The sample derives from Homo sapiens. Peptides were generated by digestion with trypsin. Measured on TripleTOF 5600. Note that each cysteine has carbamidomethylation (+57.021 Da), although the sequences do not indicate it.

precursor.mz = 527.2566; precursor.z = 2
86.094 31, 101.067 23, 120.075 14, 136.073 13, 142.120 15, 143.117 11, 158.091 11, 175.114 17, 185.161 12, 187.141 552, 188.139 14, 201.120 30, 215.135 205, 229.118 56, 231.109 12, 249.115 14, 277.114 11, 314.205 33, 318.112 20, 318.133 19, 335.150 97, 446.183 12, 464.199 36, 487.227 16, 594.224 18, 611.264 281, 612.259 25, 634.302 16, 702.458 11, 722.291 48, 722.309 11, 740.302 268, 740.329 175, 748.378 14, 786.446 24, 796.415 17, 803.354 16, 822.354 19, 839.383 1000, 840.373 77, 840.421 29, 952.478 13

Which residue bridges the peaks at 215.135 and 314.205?
The spacing comes out at 99.070. That corresponds to valine (V), residue mass 99.068.

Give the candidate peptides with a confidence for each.
- TIVEFECR (secure)

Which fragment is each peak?
335.150 y2 +CR | 464.199 y3 +E | 611.264 y4 +F | 740.302 y5 +E | 839.383 y6 +V | 215.135 b2 +TI | 314.205 b3 +V | 158.091 y1-NH3 | 446.183 y3-H2O | 594.224 y4-NH3 | 722.291 y5-H2O | 822.354 y6-NH3 | 187.141 a2 | 229.118 VE internal | 86.094 imm L/I